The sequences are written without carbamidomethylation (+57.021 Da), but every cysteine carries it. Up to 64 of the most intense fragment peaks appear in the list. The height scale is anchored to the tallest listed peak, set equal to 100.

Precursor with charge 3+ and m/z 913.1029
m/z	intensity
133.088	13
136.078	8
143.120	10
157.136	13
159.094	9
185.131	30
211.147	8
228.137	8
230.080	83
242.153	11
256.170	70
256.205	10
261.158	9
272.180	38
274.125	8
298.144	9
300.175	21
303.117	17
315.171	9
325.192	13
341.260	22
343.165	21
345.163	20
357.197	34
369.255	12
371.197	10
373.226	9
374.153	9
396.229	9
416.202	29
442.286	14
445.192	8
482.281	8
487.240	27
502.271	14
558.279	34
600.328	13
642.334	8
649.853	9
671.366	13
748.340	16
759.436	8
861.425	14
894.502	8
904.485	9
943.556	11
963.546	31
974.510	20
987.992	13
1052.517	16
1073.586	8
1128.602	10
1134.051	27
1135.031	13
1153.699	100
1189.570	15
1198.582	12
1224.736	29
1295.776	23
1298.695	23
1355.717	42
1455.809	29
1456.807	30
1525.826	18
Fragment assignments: y2 at 261.16; y5 at 642.33; y16²⁺ at 987.99; y17²⁺ at 1052.52; y18²⁺ at 1134.05; b2 at 230.08; b3 at 343.17; y19-NH3²⁺ at 1189.57; a3 at 315.17; immonium Y at 136.08
Best candidate: DNIQYETSFYYTIDKDVSFFNK
Certainty: 0.90
Mods: none | Chemical formula: C127H177N27O41 | Monoisotopic mass: 2736.2595 Da | Precursor mass error: +10.0 ppm | Backbone bonds with an ion: 7 of 21 | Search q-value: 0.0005 | From protein: Uncharacterized protein (CNY62_02905, A0A291BW23) | Residues: 340-361
Probably mixed in: WIGIGPQVLIMDEPTR (2+), giving b2 at 300.18; b3 at 357.20; y3 at 373.23; y4 at 502.27; y6 at 748.34; y7 at 861.43; y8 at 974.51; y9 at 1073.59; y11 at 1298.70; y12 at 1355.72; y14 at 1525.83

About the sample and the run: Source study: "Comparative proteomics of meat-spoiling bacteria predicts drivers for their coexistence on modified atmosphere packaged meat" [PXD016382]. Experimental condition: material: bacterial cells; medium: meat simulation medium; time: exponential growth phase. Enzyme: trypsin. Acquired on Q Exactive HF-X with HCD.